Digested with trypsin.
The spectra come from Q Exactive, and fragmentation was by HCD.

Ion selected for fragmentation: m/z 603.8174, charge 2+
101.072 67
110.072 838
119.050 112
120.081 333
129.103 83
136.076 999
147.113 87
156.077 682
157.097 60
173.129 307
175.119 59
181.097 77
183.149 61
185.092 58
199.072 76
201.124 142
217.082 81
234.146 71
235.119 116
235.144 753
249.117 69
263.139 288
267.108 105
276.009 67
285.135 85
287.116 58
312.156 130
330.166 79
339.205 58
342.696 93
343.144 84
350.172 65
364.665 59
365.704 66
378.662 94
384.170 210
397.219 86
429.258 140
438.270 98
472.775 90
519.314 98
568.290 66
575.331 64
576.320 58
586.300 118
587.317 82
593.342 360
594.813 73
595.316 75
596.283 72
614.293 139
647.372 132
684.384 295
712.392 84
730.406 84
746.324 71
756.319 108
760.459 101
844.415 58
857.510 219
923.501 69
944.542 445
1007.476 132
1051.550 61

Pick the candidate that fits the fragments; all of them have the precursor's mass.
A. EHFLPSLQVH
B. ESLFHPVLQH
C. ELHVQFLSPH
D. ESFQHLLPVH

Option B. Matches (b and y ions) = 3 for A, 10 for B, 2 for C and 3 for D.

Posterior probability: 0.99
Peak assignments: 156.077 [y1], 397.219 [y3], 593.342 [y5], 730.406 [y6], 365.704 [y6 2+], 217.082 [b2], 330.166 [b3], 614.293 [b5], 923.501 [b8], 1051.550 [b9], 267.108 [y2-NH3], 576.320 [y5-NH3], 199.072 [b2-H2O], 312.156 [b3-H2O], 596.283 [b5-H2O], 586.300 [a5], 594.813 [parent-H2O 2+], 438.270 [internal-PVLQ], 101.072 [imm Q], 110.072 [imm H], 120.081 [imm F], 595.316 [parent-H2O 2+ iso1]